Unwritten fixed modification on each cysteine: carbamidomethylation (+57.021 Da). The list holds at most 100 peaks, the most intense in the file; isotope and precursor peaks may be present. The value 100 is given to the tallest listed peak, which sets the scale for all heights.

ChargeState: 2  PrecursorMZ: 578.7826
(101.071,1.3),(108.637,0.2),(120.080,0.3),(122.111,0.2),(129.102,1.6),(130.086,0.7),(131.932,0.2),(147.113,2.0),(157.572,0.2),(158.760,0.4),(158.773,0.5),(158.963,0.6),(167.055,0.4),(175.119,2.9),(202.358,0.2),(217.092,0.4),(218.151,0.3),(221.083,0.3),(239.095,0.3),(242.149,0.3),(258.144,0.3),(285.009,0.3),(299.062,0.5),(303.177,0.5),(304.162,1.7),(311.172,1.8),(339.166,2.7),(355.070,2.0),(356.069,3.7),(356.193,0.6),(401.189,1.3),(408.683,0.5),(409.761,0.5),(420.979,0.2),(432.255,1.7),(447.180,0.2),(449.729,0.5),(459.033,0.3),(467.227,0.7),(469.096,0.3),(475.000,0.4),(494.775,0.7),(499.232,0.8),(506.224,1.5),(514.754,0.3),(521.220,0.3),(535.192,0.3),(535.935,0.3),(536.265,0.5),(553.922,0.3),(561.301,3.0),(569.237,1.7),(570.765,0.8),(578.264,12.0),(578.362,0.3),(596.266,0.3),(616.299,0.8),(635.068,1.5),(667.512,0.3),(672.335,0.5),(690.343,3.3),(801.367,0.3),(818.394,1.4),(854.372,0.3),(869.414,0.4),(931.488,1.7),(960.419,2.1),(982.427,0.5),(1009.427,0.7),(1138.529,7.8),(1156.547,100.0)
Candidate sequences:
1. [Gln->pyro-Glu]-QNLQEEKER [probable, 90%]
Molecular formula: C47H77N15O19
Theoretical neutral mass: 1155.5520 Da
Precursor error: -1.2 ppm
Cleavages seen: 7 of 8
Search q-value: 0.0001
Source protein: FAS-associated factor 2 (FAF2, Q96CS3)
Organism: Homo sapiens
Order not fixed by the main ion series: Q1-N2
Annotation: [(690.343, "y5"), (561.301, "y4"), (175.119, "y1"), (339.166, "b3"), (311.172, "a3"), (432.255, "y3"), (304.162, "y2"), (931.488, "y7"), (818.394, "y6"), (101.071, "Q immonium"), (401.189, "y6-NH3^2"), (467.227, "b4"), (672.335, "y5-H2O"), (514.754, "y8-NH3^2"), (596.266, "b5"), (801.367, "y6-NH3")]

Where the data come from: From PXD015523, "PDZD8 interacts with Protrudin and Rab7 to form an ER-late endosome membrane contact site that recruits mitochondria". Source organism: Homo sapiens. Conditions of this sample: strain: HCT116; material: cells; treatment: DSP crosslinking; extract: immunoprecipitation, on-bead tryptic digest. The digest was prepared with trypsin. Which instrument? Q Exactive Plus. Fragment peaks have been charge-reduced to 1+ wherever their charge could be determined.